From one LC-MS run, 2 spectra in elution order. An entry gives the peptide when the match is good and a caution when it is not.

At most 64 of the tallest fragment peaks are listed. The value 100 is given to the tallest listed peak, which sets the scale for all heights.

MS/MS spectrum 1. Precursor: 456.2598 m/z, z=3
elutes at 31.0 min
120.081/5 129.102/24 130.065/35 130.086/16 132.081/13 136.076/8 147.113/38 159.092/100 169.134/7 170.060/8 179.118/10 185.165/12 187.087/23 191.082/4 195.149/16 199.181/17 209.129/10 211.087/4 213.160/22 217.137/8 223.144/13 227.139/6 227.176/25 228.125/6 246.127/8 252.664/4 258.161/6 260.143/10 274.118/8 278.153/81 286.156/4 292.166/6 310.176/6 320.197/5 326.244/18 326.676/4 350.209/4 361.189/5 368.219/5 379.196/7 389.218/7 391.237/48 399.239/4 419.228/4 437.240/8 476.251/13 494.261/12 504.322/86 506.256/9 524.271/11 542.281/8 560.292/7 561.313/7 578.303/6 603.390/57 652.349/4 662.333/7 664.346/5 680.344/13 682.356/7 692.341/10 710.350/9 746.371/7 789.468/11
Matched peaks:
147.113: y1
278.153: y2
391.237: y3
504.322: y4
252.664: y4^2
603.390: y5
789.468: y6
578.303: b4
129.102: y1-H2O
130.086: y1-NH3
260.143: y2-H2O
560.292: b4-H2O
746.371: b5-H2O
185.165: int VL-CO
199.181: int LL-CO
213.160: int VL
227.176: int LL
258.161: int WV-CO
274.118: int SW
286.156: int WV
326.244: int VLL
399.239: int WVL
159.092: immonium W
Ranked matches: {"K(+162.05)LSSWVLLMK": "90%"}
From protein: Alpha-1-antitrypsin (SERPINA1, P01009) | Precursor neutral mass: 1365.758 Da | Residues whose order the peaks leave open: K1-S4

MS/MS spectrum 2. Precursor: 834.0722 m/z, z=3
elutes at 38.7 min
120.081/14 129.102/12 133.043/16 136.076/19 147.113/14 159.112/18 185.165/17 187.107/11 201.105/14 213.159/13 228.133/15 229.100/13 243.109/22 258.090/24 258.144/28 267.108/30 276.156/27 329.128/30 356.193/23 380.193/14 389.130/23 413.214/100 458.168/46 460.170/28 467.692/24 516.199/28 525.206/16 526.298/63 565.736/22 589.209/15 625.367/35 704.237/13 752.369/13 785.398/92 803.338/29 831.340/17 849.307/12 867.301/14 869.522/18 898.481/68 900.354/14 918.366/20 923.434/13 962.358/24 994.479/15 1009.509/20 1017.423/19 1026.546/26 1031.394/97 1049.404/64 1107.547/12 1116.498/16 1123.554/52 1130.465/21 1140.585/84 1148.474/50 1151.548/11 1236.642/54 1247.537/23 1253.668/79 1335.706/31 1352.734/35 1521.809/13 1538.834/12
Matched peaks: no assignments
Ranked matches: no peptide assigned
Precursor neutral mass: 2499.195 Da

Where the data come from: Organism of origin: Homo sapiens. Serum proteomes were profiled longitudinally in mother-infant dyads with HLA-conferred type 1 diabetes susceptibility, where infants were weaned to extensively hydrolyzed or regular infant formula. Maternal samples were taken in pregnancy, at delivery and postpartum, and infant samples from cord blood onward, to study feeding effects, dyad correlations and perinatal and age-related changes. Sample details: material: serum; clinical group: HLA-conferred type 1 diabetes risk; time: time of delivery. The peptides come from proteins digested with trypsin. The instrument was Q Exactive HF, and the fragmentation method was HCD.